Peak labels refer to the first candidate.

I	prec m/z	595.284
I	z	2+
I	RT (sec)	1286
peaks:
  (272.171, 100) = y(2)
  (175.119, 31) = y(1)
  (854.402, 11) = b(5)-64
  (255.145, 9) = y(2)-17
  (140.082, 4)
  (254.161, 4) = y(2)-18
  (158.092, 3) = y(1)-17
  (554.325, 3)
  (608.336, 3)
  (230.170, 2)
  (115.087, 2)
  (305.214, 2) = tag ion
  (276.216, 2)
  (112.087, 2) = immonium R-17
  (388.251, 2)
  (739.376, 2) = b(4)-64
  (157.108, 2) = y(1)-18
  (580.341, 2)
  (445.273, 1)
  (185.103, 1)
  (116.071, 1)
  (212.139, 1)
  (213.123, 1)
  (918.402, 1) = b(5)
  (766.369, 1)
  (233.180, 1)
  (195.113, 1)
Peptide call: (+304.21)-MGYM(+15.99)DPR, 90%
PTMs: a TMTpro tag on the N-terminus and oxidation on M4
Molecular formula: C44[13C]7H81N11[15N]2O15S2
Calculated monoisotopic mass: 1188.5592 Da
Explained intensity: 85%
Protein: Splicing factor, proline- and glutamine-rich (SFPQ, P23246)
Protein positions: 600-606
Species: Homo sapiens
Precursor neutral mass: 1188.553 Da
Order taken from the database: M1-D5

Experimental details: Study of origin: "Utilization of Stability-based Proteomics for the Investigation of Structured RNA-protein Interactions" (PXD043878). Taxon: Homo sapiens. The sample: strain: LNCaP; material: nuclear lysate. The digest was prepared with trypsin. MS/MS on Orbitrap Exploris 480, fragmentation by HCD.